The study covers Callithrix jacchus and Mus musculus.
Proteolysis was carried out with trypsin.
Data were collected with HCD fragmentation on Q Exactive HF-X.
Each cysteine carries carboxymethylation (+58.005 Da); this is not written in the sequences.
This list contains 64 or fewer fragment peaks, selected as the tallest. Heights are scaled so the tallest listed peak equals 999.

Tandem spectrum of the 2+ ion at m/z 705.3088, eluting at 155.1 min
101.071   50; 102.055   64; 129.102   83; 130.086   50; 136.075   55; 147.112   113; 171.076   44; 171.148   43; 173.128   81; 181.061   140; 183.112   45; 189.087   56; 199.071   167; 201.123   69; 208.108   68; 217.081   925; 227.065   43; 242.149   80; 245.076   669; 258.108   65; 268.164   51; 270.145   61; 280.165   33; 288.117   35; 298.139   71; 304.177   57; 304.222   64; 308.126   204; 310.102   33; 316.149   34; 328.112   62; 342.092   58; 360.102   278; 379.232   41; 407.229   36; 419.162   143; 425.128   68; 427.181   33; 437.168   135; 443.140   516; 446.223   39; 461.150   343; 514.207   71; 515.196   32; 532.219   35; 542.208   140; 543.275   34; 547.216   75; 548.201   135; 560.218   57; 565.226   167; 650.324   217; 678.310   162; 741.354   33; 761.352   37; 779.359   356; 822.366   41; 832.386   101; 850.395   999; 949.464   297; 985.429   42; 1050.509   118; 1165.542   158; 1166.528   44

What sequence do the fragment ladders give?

A precursor at m/z 705.3088 with charge 2+ means a neutral mass of 1408.603 Da.

Start at 19.018 (water plus a proton) and follow the y series from the C-terminus:
y1 147.112: +128.094 = K
y2 308.126: +161.014 = C(+58.01)
y3 437.168: +129.042 = E
y4 565.226: +128.058 = Q
y5 678.310: +113.084 = L/I
y6 779.359: +101.049 = T
y7 850.395: +71.036 = A
y8 949.464: +99.069 = V
y9 1050.509: +101.045 = T
y10 1165.542: +115.033 = D
MH+ - last y ion: 244.07 = a gap, perhaps D + E, or M(+15.99) + P

The b-ion series, read from the N-terminus, with a start of 1.007 (one proton):
b2 245.076: +244.069 = a gap, perhaps D + E, or M(+15.99) + P
b3 360.102: +115.026 = D
b4 461.150: +101.048 = T
b5 560.218: +99.068 = V

The steps fix [244.069 Da]DTVATLQECK, where a mass stands for residues that they leave open. L is written for L/I.

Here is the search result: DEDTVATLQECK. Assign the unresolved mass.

Gap 244.069 -> DE (244.070)
Its calculated mass is 1408.603 Da, and the precursor gives 1408.603.

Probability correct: 99%
Annotated peaks: 850.395 is y7+, 217.081 is a2+, 245.076 is b2+, 443.140 is b4-H2O+, 779.359 is y6+, 461.150 is b4+, 949.464 is y8+, 360.102 is b3+, 308.126 is y2+, 565.226 is y4+, 678.310 is y5+, 1165.542 is y10+, 419.162 is y3-H2O+, 542.208 is b5-H2O+, 437.168 is y3+, 548.201 is y4-NH3+, 1050.509 is y9+, 147.112 is y1+, 832.386 is y7-H2O+, 129.102 is y1-H2O+, 173.128 is internal TV-CO, 242.149 is internal LQ, 547.216 is y4-H2O+, 298.139 is internal DTV-H2O, 201.123 is internal TV, 258.108 is internal QE, 102.055 is E immonium, 342.092 is b3-H2O+, 560.218 is b5+, 101.071 is Q immonium, 130.086 is y1-NH3+, 183.112 is internal TV-H2O, 227.065 is b2-H2O+, 761.352 is y6-H2O+, 532.219 is a5+, 316.149 is internal DTV